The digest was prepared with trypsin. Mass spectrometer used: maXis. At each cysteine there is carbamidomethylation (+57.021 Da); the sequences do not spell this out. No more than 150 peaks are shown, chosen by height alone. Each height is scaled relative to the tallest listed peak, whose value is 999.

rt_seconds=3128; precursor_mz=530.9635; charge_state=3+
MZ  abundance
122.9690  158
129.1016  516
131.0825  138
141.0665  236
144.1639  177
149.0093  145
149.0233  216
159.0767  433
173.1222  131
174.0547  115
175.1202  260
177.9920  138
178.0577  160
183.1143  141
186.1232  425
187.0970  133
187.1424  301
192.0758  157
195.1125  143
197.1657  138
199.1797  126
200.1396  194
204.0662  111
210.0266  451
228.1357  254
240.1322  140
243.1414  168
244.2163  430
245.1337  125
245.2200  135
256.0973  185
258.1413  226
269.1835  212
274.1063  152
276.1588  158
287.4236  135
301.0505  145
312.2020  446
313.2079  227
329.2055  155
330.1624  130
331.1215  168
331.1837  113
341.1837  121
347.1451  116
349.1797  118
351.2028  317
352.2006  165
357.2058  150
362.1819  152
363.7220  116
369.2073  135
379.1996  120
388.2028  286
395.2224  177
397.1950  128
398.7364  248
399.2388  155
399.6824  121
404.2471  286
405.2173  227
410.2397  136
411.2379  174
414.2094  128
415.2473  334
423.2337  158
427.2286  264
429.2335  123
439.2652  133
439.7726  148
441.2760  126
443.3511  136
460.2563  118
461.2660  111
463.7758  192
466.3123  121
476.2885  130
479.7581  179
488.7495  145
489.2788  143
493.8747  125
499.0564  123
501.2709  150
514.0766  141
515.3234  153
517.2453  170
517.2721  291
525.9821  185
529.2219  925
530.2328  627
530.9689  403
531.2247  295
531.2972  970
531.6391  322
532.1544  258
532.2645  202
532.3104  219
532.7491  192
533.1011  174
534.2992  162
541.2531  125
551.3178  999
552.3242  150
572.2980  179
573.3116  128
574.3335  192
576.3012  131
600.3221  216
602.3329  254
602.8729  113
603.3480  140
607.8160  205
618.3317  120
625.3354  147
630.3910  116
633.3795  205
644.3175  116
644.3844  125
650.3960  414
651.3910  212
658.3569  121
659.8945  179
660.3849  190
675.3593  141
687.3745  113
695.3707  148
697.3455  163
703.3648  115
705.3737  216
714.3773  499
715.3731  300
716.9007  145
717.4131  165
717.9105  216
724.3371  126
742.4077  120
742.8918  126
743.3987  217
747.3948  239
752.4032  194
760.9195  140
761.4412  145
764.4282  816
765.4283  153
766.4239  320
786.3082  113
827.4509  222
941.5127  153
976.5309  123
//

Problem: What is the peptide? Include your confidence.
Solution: ASDLKQALNVFKEK (99%)

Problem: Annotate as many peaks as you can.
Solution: {"129.10": "y1-H2O+", "131.08": "a2+", "141.07": "b2-H2O+", "159.08": "b2+", "256.10": "b3-H2O+", "258.14": "b5++", "274.11": "b3+", "276.16": "y2+", "349.18": "b7-NH3++", "404.25": "y3+", "427.23": "int. QALN", "439.27": "y7++", "489.28": "int. NVFK", "530.97": "parent+++", "534.30": "y4-NH3+", "551.32": "y4+", "552.32": "y4+ iso1", "625.34": "b6-H2O+", "650.40": "y5+", "697.35": "b7-NH3+", "714.38": "b7+", "716.90": "y12++", "747.39": "y6-NH3+", "764.43": "y6+", "765.43": "y6+ iso1", "827.45": "b8+", "941.51": "b9+"}

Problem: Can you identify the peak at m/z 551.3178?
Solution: For m/z 551.3178, the assignment is y4+: the last 4 residues (FKEK), charge 1+.

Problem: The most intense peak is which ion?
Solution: The identity of the m/z 551.3178 peak is y4+: the last 4 residues (FKEK), charge 1+.